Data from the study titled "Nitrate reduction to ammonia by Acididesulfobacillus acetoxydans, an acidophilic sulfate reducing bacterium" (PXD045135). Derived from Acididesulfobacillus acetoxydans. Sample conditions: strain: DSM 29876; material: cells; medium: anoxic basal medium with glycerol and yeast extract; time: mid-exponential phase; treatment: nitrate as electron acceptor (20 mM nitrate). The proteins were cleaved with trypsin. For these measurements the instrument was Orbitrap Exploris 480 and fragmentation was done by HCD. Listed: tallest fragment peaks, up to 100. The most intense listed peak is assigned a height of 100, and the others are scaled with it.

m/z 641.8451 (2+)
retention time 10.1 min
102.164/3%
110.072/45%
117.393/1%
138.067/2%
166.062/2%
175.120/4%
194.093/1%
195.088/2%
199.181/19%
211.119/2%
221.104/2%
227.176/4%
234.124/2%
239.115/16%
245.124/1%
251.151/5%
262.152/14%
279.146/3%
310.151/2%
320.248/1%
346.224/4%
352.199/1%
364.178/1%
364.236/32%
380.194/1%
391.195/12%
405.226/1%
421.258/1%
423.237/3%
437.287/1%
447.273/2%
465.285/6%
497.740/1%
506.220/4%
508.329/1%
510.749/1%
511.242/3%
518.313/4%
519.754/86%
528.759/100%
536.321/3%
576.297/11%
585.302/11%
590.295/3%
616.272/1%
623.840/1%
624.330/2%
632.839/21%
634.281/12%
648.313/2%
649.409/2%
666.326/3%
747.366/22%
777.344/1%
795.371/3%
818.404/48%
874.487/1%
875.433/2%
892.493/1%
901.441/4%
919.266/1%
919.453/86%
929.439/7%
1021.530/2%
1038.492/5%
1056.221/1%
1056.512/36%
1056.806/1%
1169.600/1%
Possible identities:
1. IIHTALQDESR: very strong
Modified residues: none; Chemical formula: C54H91N17O19; Calculated mass: 1281.6677 Da; Precursor error: +6.2 ppm; Share of listed intensity explained: 92%; Bond coverage: 10 of 10; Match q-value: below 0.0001; From protein: RNA-binding protein KhpB (khpB, A0A8S0W1S5); Organism: Acididesulfobacillus acetoxydans; Order taken from the database: none
Fragment ions: 110.072 -> imm(H), 175.120 -> y1, 199.181 -> a2, 211.119 -> int HT-28, 221.104 -> int HT-18, 227.176 -> b2, 239.115 -> int HT, 245.124 -> y2-17, 251.151 -> int IH, 262.152 -> y2, 310.151 -> int HTA, 346.224 -> b3-18, 352.199 -> int IHT, 364.236 -> b3, 391.195 -> y3, 423.237 -> int IHTA, 437.287 -> a4, 447.273 -> b4-18, 465.285 -> b4, 506.220 -> y4, 508.329 -> a5, 518.313 -> b5-18, 519.754 -> y9-18^2, 528.759 -> y9^2, 536.321 -> b5, 576.297 -> y10-18^2, 585.302 -> y10^2, 616.272 -> y5-18, 632.839 -> precursor-18^2, 634.281 -> y5, 649.409 -> b6, 747.366 -> y6, 818.404 -> y7, 874.487 -> b8-18, 892.493 -> b8, 901.441 -> y8-18, 919.453 -> y8, 1021.530 -> b9, 1038.492 -> y9-18, 1056.512 -> y9, 1169.600 -> y10